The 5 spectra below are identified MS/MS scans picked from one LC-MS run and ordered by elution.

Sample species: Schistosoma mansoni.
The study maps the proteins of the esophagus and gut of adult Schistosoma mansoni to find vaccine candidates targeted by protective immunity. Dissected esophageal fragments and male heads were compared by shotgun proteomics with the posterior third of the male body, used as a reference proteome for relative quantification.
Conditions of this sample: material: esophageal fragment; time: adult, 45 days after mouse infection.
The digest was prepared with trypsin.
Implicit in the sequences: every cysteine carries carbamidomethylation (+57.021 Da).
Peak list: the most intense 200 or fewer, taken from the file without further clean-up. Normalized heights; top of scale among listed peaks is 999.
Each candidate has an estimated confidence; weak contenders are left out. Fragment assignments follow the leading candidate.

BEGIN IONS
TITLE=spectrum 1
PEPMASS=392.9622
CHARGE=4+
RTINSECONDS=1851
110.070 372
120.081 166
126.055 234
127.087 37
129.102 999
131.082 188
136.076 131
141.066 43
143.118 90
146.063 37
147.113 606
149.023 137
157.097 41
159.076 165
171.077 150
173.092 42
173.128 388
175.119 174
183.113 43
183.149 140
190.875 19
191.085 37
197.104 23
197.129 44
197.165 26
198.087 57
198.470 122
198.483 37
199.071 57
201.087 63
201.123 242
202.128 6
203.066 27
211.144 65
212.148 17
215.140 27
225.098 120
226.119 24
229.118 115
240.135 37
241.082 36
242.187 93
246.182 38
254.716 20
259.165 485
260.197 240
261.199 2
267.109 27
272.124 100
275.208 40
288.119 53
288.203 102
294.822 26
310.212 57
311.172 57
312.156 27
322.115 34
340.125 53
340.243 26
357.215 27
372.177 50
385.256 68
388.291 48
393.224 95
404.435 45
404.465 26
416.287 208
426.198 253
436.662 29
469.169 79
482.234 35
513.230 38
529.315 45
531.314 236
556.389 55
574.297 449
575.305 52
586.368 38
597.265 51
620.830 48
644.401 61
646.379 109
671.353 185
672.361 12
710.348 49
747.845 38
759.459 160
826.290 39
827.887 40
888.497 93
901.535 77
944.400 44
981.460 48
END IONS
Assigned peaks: 110.070 immonium H, 129.102 y1-18, 147.113 y1, 198.087 b2-18, 199.071 b2-17, 242.187 y2-18, 260.197 y2, 261.199 y2 M+1, 272.124 int DGV, 311.172 b3-18, 312.156 b3-17, 322.115 int DSH-18, 340.125 int DSH, 357.215 int KID, 416.287 y4, 426.198 b4-18, 469.169 int DSHE, 482.234 int SHEK, 513.230 b5-18, 531.314 y5, 620.830 y11^2, 644.401 y6, 901.535 y8
First choice: QSLDSHEKIDGVIK
P(correct): 0.99
Competing matches: none
Calculated mass: 1567.8206 Da

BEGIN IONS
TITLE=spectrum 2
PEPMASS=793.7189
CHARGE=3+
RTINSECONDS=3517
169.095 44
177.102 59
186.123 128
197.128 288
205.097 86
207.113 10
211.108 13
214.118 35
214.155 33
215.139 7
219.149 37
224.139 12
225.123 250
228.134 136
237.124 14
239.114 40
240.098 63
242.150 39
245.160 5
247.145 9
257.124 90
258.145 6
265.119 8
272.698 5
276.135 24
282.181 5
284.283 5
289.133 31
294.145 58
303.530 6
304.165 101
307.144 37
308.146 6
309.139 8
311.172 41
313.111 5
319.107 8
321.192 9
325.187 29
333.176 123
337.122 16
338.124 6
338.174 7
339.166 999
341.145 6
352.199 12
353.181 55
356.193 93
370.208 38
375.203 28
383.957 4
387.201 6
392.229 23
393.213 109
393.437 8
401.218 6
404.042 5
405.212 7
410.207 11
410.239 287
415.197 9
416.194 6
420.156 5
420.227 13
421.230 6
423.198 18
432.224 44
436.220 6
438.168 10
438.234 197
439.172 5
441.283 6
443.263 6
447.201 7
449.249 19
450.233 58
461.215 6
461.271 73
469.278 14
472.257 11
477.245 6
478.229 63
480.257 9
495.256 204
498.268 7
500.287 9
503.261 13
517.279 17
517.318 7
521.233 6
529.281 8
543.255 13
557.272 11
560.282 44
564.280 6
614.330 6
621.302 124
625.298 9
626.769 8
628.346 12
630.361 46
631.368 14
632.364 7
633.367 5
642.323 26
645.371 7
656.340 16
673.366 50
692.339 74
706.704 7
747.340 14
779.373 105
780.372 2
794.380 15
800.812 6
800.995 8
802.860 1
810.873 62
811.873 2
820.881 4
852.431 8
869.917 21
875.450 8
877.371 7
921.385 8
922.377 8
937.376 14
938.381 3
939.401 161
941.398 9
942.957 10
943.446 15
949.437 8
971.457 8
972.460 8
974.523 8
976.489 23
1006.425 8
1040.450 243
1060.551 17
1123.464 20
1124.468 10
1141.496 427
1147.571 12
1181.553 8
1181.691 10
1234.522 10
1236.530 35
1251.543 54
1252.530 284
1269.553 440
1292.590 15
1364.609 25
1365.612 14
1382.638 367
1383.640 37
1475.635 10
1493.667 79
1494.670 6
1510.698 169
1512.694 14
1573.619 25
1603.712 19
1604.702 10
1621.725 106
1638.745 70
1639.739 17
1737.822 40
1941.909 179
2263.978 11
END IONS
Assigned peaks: 177.102 int GF-28, 186.123 int KG, 197.128 a2, 205.097 int GF, 207.113 b2-18, 214.118 int NV, 214.155 int QI-28, 219.149 int FV-28, 225.123 b2, 228.134 int LN, 242.150 int QI, 247.145 int FV, 257.124 int QQ, 258.145 y2-18, 289.133 int CK, 304.165 int VGF, 311.172 a3, 319.107 int CSA, 333.176 y3, 339.166 b3, 356.193 int VQQ, 370.208 int QQI, 375.203 int FVQ, 410.239 a4, 420.156 int TCSA, 420.227 b4-18, 421.230 b4-18 M+1, 432.224 int GFVQ, 438.234 b4, 443.263 y4-18, 447.201 int SACK, 461.271 y4, 469.278 int VQQI, 477.245 b5-18, 478.229 b5-17, 495.256 b5, 498.268 int QQIQ, 503.261 int FVQQ, 614.330 a6, 621.302 y5, 625.298 b6-17, 626.769 y11-17^2, 642.323 b6, 692.339 y6, 747.340 y13-17^2, 779.373 y7, 780.372 y7 M+1, 810.873 y14-18^2, 852.431 b8-17, 921.385 y8-18, 922.377 y8-17, 939.401 y8, 942.957 y16^2, 971.457 y17^2, 1040.450 y9, 1141.496 y10, 1251.543 y11-18, 1252.530 y11-17, 1269.553 y11, 1382.638 y12, 1383.640 y12 M+1, 1493.667 y13-17, 1494.670 y13-17 M+1, 1510.698 y13, 1621.725 y14-17, 1638.745 y14, 1639.739 y14 M+1, 1737.822 y15, 1941.909 y17
First choice: [Gln->pyro-Glu]-QLNVGFVQQIQTTCSACKGEK
P(correct): 0.99
Competing matches: none
Calculated mass: 2378.1359 Da

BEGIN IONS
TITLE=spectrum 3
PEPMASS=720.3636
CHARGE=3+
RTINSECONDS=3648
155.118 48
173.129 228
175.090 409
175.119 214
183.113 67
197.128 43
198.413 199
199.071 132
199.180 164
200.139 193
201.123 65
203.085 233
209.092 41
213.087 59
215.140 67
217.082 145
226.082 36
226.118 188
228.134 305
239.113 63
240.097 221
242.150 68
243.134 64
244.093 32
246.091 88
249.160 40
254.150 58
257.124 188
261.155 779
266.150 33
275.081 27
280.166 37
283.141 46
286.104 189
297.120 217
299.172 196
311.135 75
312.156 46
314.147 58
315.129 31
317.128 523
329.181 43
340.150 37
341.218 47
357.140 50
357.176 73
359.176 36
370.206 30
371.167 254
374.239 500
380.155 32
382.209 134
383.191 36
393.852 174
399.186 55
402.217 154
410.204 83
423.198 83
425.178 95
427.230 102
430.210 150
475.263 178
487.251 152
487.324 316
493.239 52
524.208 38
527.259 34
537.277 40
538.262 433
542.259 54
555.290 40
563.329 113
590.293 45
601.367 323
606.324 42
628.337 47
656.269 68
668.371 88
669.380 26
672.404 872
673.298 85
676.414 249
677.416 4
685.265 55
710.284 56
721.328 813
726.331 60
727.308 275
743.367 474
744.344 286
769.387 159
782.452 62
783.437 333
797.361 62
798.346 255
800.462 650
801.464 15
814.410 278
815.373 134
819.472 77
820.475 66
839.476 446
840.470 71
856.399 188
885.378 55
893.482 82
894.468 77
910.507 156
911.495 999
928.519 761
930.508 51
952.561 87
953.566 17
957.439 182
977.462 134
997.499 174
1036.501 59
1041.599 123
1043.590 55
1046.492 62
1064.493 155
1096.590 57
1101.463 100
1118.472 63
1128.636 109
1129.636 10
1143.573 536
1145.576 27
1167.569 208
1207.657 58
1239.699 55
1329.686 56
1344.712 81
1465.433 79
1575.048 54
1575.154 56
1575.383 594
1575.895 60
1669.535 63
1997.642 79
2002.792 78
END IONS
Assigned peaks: 173.129 int SI-28, 175.090 a2, 183.113 int SI-18, 199.071 int SE-18, 200.139 int NL-28, 201.123 int SI, 203.085 b2, 215.140 int LE-28, 217.082 int SE, 226.082 int EN-18, 228.134 int NL, 242.150 int IQ, 243.134 int LE, 244.093 int EN, 246.091 int MN, 257.124 int QQ, 261.155 y2, 297.120 int ENA-18, 299.172 int ANL, 314.147 int QAN, 315.129 int ENA, 317.128 b3, 329.181 int SIQ, 341.218 int NLL, 357.176 int NLE, 359.176 int MNL, 370.206 int IQQ, 374.239 y3, 402.217 a4, 427.230 int QANL, 430.210 b4, 487.324 y4, 601.367 y5, 656.269 b6-17, 672.404 y6, 673.298 b6, 727.308 b7-17, 783.437 y7-17, 797.361 b8-18, 798.346 b8-17, 800.462 y7, 801.464 y7 M+1, 815.373 b8, 885.378 b9-17, 911.495 y8-17, 928.519 y8, 1041.599 y9, 1118.472 b11, 1128.636 y10, 1129.636 y10 M+1, 1344.712 y12
First choice: AMNLENAASESIQQANLLNK
P(correct): 0.99
Competing matches: none
Calculated mass: 2158.0688 Da

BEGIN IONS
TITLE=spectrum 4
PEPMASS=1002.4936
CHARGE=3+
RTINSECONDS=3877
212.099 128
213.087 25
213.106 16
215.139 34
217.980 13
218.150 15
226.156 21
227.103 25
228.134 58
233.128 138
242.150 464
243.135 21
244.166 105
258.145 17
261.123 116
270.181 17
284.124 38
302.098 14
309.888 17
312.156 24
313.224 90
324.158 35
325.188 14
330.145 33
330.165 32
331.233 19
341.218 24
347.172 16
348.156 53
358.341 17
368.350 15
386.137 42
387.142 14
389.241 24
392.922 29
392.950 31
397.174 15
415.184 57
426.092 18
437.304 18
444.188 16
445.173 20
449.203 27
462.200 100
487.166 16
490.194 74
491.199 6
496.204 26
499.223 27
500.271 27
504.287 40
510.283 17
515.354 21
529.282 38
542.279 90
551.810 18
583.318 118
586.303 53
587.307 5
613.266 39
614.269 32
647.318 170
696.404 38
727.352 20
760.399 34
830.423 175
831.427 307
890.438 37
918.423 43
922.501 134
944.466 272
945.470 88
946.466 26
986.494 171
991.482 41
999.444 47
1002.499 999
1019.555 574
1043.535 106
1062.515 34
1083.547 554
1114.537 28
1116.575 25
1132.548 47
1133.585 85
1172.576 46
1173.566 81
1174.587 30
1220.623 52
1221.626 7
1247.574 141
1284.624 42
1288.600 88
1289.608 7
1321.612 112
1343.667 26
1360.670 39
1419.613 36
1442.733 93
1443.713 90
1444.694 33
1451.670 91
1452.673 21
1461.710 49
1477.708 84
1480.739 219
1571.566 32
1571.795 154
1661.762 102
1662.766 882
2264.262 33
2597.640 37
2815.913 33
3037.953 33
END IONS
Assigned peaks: 213.087 b2, 284.124 b3, 312.156 int TLD-18, 324.158 y5^2, 330.145 int PYS-18, 330.165 int TLD, 348.156 int PYS, 449.203 int TPYS, 462.200 int PYSN, 496.204 b5-18, 510.283 y9-64^2, 542.279 y9^2, 583.318 y5-64, 647.318 y5, 696.404 y6-64, 760.399 y6, 918.423 b8, 922.501 y8-64, 986.494 y8, 1019.555 y9-64, 1083.547 y9, 1114.537 b10-18, 1132.548 b10, 1173.566 y20-18^2, 1220.623 y11-64, 1221.626 y11-64 M+1, 1247.574 b11, 1284.624 y11, 1360.670 b12, 1443.713 b13-18, 1444.694 b13-17, 1461.710 b13, 1480.739 y13-64
First choice: DPATEKFETLDITPYSNPPELPEVM[Oxidation]R
P(correct): 0.90
Competing matches: none
Calculated mass: 3004.4376 Da

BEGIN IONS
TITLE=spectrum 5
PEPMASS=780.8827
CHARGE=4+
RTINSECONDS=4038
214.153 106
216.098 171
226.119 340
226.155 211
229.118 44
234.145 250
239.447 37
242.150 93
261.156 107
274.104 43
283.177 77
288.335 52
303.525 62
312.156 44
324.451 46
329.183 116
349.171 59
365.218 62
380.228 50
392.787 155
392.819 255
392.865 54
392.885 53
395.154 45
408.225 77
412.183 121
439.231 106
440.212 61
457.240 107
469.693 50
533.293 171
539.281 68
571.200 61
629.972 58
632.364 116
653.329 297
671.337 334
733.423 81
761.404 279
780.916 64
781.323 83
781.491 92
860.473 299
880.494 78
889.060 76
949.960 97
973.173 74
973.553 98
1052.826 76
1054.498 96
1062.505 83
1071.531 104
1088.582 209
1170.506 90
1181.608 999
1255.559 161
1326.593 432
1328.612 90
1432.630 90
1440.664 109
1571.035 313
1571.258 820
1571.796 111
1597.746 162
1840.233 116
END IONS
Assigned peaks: 214.153 a2, 242.150 b2, 261.156 y2, 274.104 int ADS, 312.156 b3-17, 329.183 b3, 408.225 y3, 412.183 int DPQA, 439.231 b4-18, 440.212 b4-17, 457.240 b4, 539.281 b5-17, 653.329 b6-18, 671.337 b6, 1255.559 y10, 1326.593 y11, 1597.746 y14
First choice: QLSQVDPQADSLLQSAIASDKSDEWFNK
P(correct): 0.90
Competing matches: none
Calculated mass: 3119.5047 Da